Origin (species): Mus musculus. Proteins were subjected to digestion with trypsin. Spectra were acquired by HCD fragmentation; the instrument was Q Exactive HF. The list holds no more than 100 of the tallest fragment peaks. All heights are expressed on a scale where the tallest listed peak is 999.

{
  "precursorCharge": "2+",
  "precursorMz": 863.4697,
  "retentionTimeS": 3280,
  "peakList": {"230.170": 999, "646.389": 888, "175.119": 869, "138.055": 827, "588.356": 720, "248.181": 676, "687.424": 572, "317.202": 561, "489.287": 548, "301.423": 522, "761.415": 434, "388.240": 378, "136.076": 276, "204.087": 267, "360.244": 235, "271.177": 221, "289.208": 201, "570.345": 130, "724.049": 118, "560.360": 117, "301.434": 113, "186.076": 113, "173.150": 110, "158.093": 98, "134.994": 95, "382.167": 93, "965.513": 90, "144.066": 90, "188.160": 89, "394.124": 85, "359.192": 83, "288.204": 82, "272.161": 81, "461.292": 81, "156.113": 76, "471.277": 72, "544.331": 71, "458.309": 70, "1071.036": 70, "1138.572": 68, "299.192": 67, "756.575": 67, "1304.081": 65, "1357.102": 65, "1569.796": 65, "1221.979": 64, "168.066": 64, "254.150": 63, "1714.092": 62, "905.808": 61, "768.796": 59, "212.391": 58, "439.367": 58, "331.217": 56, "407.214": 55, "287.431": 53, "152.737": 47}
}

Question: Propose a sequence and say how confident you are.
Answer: [+229.1629]-SATVVYDDSTGLIR 0.99

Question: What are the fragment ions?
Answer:
imm(Y) 136.076
y1-NH3 158.093
y1 175.119
tag ion 230.170
int. ATV-H2O 254.150
y2-NH3 271.177
int. ATV 272.161
y2 288.204
a1 289.208
b1 317.202
int. STGL 359.192
a2 360.244
b2 388.240
int. YDD 394.124
y4 458.309
a3 461.292
b3-H2O 471.277
b3 489.287
a4 560.360
b4-H2O 570.345
b4 588.356
y6 646.389
b5 687.424
y7 761.415
b7 965.513
y10 1138.572

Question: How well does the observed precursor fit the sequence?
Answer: theoretical_mz=863.4647; error=+5.8 ppm.